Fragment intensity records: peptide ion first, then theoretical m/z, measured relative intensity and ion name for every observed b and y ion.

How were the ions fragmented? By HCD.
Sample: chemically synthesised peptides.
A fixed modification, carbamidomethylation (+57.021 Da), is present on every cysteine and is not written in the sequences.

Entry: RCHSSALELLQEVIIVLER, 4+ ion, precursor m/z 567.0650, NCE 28
175.12	17	y1
304.16	4	y2
417.25	26	y3
471.22	49	b8++
475.57	24	b12+++
516.31	68	y4
527.76	97	b9++
584.30	44	b10++
629.40	83	y5
648.33	52	b11++
712.85	100	b12++
742.48	73	y6
762.39	42	b13++
818.93	15	b14++
841.55	23	y7
970.59	14	y8

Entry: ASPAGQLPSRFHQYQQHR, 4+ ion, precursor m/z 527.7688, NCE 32
159.08	19	b2
175.12	14	y1
312.18	6	y2
366.18	3	y5++
430.21	5	y6++
440.24	9	y3
495.25	11	y11+++
498.74	1	y7++
532.94	5	y12+++
568.30	17	y4
575.63	1	y13+++
594.64	32	y14+++
618.32	56	y15+++
625.33	3	b12++
625.33	3	b7
645.32	6	b17+++
650.33	1	y9++
650.67	45	y16+++
693.84	5	y10++
731.36	19	y5
742.37	100	y11++
798.91	27	y12++
859.42	5	y6
862.94	5	y13++
891.45	33	y14++
926.97	27	y15++
996.48	1	y7

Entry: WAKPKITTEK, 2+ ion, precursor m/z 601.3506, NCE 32
147.11	21	y1
258.12	8	b2
276.16	4	y2
377.20	5	y3
408.74	12	y7++
472.79	30	y8++
478.25	10	y4
508.31	12	y9++
591.33	7	y5
719.43	5	y6
816.48	100	y7
825.50	4	b7
1015.61	10	y9

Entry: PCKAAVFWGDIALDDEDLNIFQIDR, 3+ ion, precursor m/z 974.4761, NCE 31
175.12	49	y1
229.12	11	b4++
258.09	22	b2
290.15	22	y2
386.19	21	b3
403.23	22	y3
457.22	17	b4
480.74	9	b8++
528.26	24	b5
531.29	37	y4
566.77	88	b10++
623.31	13	b11++
627.33	50	b6
658.83	6	b12++
678.36	100	y5
772.88	8	b14++
774.40	38	b7
791.44	34	y6
905.48	55	y7
952.43	17	b17++
960.48	15	b8
1018.57	37	y8
1065.99	11	b19++
1132.52	22	b10
1133.59	42	y9
1245.61	18	b11
1262.64	24	y10
1316.64	9	b23++
1316.65	9	b12
1377.66	31	y11
1429.73	9	b13
1492.69	55	y12
1605.78	29	y13
1676.81	14	y14

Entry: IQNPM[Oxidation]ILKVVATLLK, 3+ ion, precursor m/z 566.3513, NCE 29
147.11	13	y1
242.15	35	b2
260.20	8	y2
356.19	5	b3
373.28	1	y3
545.37	8	y5
622.90	5	y11++
644.43	7	y6
671.43	76	y12++
713.37	2	b6
728.45	100	y13++
743.50	11	y7
792.48	34	y14++
871.60	7	y8
984.68	9	y9
1097.77	5	y10

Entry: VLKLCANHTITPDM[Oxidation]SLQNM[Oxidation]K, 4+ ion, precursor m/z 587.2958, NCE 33
147.11	43	y1
213.16	29	b2
294.15	21	y2
325.17	10	y5++
408.19	45	y3
454.34	16	b4
468.76	10	b8++
519.28	22	b9++
536.25	92	y4
575.82	35	b10++
604.31	16	b16+++
626.35	84	b11++
649.33	45	y5
732.39	100	b13++
736.37	64	y6
805.91	12	b14++
849.42	13	b15++
1150.64	15	b10
1251.69	16	b11

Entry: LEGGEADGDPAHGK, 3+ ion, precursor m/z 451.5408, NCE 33
147.11	4	y1
204.13	19	y2
243.13	25	b2
255.15	27	y5++
300.16	3	b3
312.66	2	y6++
341.19	31	y3
357.18	3	b4
398.68	5	y8++
412.23	11	y4
434.20	6	y9++
486.22	6	b5
498.72	1	y10++
509.28	100	y5
527.23	2	y11++
555.74	7	y12++
557.26	3	b6
620.27	2	y13++
624.31	6	y6
672.28	1	b7
681.33	27	y7
796.36	31	y8
867.40	22	y9
996.44	1	y10
1053.46	1	y11

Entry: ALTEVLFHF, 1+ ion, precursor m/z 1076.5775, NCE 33
185.13	5	b2
286.18	8	b3
303.15	100	y2
415.22	29	b4
450.21	35	y3
514.29	47	b5
563.30	23	y4
627.37	24	b6
662.37	10	y5
774.44	8	b7
791.41	3	y6
892.46	6	y7
911.50	19	b8

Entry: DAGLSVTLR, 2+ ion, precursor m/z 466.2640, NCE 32
175.12	10	y1
187.07	35	b2
244.09	44	b3
288.20	2	y2
357.18	3	b4
373.23	1	y7++
389.25	14	y3
444.21	1	b5
488.32	18	y4
575.35	100	y5
688.44	14	y6
745.46	55	y7

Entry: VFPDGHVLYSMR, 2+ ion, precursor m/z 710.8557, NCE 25
175.12	1	y1
247.14	6	b2
393.19	1	y3
453.24	1	y7++
481.75	4	y8++
539.26	1	y9++
556.25	2	y4
587.79	100	y10++
653.30	1	b6
661.32	11	y11++
669.34	5	y5
752.37	1	b7
768.41	4	y6
865.46	3	b8
905.47	1	y7
962.49	3	y8
1077.51	2	y9
1174.57	21	y10

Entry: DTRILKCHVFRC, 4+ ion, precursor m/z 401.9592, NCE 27
179.05	4	y1
187.10	2	b3++
217.08	2	b2
241.61	1	y3++
243.64	1	b4++
291.15	14	y4++
335.15	13	y2
342.18	9	b8+++
359.68	11	y5++
373.86	4	y8+++
375.21	2	b9+++
424.23	1	b10+++
439.69	26	y6++
463.58	21	y10+++
476.26	4	b11+++
482.22	100	y3
486.27	27	b4
497.27	40	y11+++
503.74	43	y7++
512.77	79	b8++
560.28	14	y8++
562.31	3	b9++
581.29	31	y4
599.35	5	b5
616.82	2	y9++
718.35	12	y5
727.45	1	b6
878.38	6	y6